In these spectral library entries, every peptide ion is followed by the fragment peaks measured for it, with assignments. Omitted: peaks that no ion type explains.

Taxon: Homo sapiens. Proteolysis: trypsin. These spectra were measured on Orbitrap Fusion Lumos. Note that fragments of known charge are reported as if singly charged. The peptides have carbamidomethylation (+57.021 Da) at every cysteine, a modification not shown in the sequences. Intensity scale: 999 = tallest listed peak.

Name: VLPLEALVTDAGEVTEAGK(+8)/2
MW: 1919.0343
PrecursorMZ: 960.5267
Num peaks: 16
183.149 86 LP-CO internal
211.144 82 LP internal
310.212 59 b3
340.187 209 PLE internal
411.224 116 PLEA internal
513.277 119 y5
524.308 242 PLEAL internal
623.377 263 b6
736.461 99 b7
798.411 78 y8
984.471 140 y10
1085.520 999 y11
1184.589 619 y12
1297.672 400 y13
1368.710 322 y14
1707.892 312 y17
Posterior probability: 99%